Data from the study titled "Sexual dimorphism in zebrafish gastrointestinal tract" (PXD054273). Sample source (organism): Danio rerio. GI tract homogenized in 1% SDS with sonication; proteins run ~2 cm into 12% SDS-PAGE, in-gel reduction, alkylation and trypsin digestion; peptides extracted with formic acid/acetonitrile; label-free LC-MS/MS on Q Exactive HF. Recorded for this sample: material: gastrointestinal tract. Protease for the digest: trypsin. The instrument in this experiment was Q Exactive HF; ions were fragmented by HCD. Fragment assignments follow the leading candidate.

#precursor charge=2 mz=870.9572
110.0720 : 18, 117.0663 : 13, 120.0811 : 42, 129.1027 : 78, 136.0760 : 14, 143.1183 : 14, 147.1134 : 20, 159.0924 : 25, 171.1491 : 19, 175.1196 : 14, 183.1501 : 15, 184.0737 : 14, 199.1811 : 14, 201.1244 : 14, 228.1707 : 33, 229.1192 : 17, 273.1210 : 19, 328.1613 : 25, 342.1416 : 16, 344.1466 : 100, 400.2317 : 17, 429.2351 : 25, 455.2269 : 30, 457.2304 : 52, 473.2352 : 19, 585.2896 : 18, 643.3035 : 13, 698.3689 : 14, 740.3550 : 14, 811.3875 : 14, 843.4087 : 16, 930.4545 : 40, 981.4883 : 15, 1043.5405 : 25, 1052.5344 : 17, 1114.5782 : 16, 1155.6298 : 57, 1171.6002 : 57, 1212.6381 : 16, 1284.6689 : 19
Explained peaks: {"y3 +HAT": 328.1613, "y6 +SDL": 643.3035, "y9 +SSL": 930.4545, "y10 +L": 1043.5405, "y11 +A": 1114.5782, "y12 +G": 1171.6002, "y13 +L": 1284.6689, "b2 +ID": 229.1192, "b3 +D": 344.1466, "b4 +L": 457.2304, "b7 +LGA": 698.3689, "a2": 201.1244, "a4": 429.2351, "imm. H": 110.0720}
ID: IDDLLGALSSLSDLHAT, 0.99
Modifications: none | Calculated monoisotopic mass: 1739.8941 Da | Intensity explained: 43% | Bond coverage: 9 of 16 | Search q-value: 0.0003 | Organism: Danio rerio | Order not fixed by the main ion series: I1-D2, S9-L11, S12-L14, H15-T17